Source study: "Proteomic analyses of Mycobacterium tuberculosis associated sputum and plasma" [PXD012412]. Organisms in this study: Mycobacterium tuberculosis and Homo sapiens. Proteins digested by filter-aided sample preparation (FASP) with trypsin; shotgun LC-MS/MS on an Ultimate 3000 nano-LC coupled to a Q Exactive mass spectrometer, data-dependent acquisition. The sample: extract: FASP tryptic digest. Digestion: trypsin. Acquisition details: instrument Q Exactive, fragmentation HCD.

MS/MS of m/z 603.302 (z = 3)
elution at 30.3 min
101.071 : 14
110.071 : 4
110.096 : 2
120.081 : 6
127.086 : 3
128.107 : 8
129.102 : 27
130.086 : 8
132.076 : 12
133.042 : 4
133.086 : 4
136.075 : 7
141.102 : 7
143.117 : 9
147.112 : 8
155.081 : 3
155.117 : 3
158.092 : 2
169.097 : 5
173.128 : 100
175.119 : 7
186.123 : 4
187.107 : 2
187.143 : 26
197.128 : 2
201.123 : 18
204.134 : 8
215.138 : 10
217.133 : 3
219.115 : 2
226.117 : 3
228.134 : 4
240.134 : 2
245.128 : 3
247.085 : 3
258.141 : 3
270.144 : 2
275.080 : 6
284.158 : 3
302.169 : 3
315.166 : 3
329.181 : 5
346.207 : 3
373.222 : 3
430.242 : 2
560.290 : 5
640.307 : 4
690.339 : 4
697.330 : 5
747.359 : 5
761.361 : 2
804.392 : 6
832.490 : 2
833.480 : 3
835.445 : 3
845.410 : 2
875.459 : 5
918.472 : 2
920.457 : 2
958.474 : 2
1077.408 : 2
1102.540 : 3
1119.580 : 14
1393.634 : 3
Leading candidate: TVTINC(+57.02)PFKTE(+57.02)NAQK
P(correct): 55%
Alternative assignments: TVTINC(+57.02)PFK(+57.02)TENAQK (20%)
Labelled peaks (best match): {"147.11": "y1+", "346.21": "y3+", "747.36": "y6+", "875.46": "y7+", "1119.58": "y9+", "560.29": "y9++", "640.31": "y10++", "1393.63": "y11+", "697.33": "y11++", "804.39": "y13++", "201.12": "b2+", "302.17": "b3+", "129.10": "y1-H2O+", "130.09": "y1-NH3+", "258.14": "y2-NH3+", "329.18": "y3-NH3+", "1102.54": "y9-NH3+", "845.41": "y14-NH3++", "284.16": "b3-H2O+", "173.13": "a2+", "187.14": "int TI-CO", "197.13": "int TI-H2O", "215.14": "int TI", "217.13": "int PF-CO", "228.13": "int IN", "245.13": "int PF", "247.09": "int NC(+57.02)-CO", "275.08": "int NC(+57.02)", "373.22": "int PFK", "101.07": "Imm-Q", "120.08": "Imm-F", "133.04": "Imm-C(cam)"}